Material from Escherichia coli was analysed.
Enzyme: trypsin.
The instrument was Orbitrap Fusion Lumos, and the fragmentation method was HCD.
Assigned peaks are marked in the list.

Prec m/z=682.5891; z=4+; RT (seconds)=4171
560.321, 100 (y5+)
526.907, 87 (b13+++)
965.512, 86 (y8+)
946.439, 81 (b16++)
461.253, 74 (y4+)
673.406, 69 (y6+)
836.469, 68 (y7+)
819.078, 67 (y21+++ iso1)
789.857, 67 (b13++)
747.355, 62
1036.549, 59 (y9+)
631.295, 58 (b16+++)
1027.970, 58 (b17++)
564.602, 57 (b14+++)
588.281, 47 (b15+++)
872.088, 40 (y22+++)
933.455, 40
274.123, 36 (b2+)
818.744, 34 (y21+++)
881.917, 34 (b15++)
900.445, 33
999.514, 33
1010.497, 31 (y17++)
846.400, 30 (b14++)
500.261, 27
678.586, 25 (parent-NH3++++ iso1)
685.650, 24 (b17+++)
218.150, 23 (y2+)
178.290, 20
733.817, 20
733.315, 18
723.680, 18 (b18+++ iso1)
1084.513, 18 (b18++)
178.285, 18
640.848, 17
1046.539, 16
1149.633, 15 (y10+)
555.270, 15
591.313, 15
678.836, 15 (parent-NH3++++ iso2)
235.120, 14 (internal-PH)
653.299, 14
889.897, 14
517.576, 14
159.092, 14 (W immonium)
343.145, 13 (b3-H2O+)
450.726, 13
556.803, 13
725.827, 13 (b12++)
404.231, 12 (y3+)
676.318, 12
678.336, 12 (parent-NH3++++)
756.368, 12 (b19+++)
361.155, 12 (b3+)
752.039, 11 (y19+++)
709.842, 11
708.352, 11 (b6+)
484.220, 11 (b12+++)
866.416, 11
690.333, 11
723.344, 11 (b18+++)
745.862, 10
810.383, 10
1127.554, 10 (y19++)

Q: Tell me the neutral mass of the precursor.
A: Taking the proton mass 1.00728 off the m/z and then multiplying by 4 gives 2726.327 Da.

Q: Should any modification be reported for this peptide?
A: Yes, modified as follows: carbamidomethylation on C2.

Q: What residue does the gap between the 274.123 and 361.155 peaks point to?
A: Difference 87.032, in line with serine (S) (residue mass 87.032).

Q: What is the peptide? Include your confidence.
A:
* IC[Carbamidomethyl]SIPHPSYHEEQLAEYIVGWAK (prob. 99%)
Looks chimeric with: DRVEDATLVLSVGDEVEAK, charge 3, m/z 682.35; its peaks: y6+ 690.333, y7+ 747.355, b8+ 900.445, y9+ 933.455, b9+ 999.514, y10+ 1046.539